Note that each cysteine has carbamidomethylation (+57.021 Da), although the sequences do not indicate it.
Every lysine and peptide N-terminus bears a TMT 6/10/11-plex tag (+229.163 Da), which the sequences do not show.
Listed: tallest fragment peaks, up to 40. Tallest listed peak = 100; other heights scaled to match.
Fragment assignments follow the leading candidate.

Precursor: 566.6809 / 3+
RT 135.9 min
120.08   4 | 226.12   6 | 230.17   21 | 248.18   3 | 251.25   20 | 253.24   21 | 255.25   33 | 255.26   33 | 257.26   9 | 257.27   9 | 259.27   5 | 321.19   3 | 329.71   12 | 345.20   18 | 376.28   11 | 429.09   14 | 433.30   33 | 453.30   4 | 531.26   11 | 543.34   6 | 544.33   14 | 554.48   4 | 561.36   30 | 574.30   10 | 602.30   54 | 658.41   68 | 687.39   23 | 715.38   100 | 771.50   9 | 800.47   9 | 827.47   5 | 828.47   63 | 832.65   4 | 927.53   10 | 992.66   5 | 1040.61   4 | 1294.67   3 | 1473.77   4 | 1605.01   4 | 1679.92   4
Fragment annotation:
int(PQ)	226.12
intact tag	230.17
y4-17(2+)	321.19
y4(2+)	329.71
b1	345.20
y1	376.28
y2	433.30
b3	531.26
y3-18	543.34
y3-17	544.33
y3	561.36
a4	574.30
b4	602.30
y4	658.41
a5	687.39
b5	715.38
y5	771.50
a6	800.47
b6	828.47
b7	927.53
b8	1040.61
Proposed peptides: {"N[Deamidated]GEALLVLPQGK": "99%"}
PTMs: deamidation on N1; Molecular formula: C71[13C]8H134N16[15N]2O22; Calculated mass: 1697.0129 Da; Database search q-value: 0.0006; Species: Cyprinodon variegatus

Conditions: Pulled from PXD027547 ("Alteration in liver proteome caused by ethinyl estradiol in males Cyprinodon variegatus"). The origin of the sample is Cyprinodon variegatus. Conditions of this sample: run type: fraction series; material: liver; sex: male; TMT mix: 5 ethinyl estradiol 100 ng/L pools and 5 solvent control (DMSO) pools; time: 7 days exposure. Proteins were proteolysed with trypsin. For these measurements the instrument was LTQ Orbitrap Elite.